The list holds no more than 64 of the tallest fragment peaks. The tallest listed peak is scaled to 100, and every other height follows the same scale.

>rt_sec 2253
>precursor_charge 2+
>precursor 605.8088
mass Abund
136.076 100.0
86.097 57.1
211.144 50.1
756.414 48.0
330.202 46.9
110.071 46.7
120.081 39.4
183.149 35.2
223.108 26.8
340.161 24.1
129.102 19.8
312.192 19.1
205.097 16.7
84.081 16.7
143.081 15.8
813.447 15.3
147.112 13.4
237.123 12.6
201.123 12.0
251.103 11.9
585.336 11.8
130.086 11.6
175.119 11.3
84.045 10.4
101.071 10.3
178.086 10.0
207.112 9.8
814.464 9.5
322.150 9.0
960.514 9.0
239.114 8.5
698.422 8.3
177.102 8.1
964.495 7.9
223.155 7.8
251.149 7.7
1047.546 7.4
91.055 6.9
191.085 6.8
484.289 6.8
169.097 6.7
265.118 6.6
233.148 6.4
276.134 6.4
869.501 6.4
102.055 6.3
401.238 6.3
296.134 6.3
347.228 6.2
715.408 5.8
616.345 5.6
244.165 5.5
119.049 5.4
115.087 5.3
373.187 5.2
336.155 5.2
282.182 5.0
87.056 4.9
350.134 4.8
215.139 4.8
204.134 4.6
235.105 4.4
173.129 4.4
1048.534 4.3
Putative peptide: YSFDITHTVK
Confidence: 99%
Other candidates: n/a
Mods: none; Formula: C56H83N13O17; Theoretical neutral mass: 1209.6030 Da; Error: +0.0 ppm; Cleavages seen: 8 of 9; Precursor neutral mass: 1209.603 Da; Order not shown by the fragments: T8-V9
Fragment ions: Imm-K-NH3 84.08, Imm-L/I 86.10, Imm-H 110.07, Imm-F 120.08, y1-H2O 129.10, y1-NH3 130.09, Imm-Y 136.08, y1 147.11, int TV-CO 173.13, int TV 201.12, int IT 215.14, a2 223.11, int TH 239.11, b2 251.10, int THT-H2O 322.15, y3-NH3 330.20, int THT 340.16, y3 347.23, int SFD 350.13, y4 484.29, y5 585.34, y6 698.42, y7 813.45, y8 960.51, y9 1047.55

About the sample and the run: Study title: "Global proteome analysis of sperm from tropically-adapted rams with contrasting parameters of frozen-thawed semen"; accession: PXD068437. Sample organism: Ovis aries. The digestion used trypsin. Which instrument? Q Exactive Plus.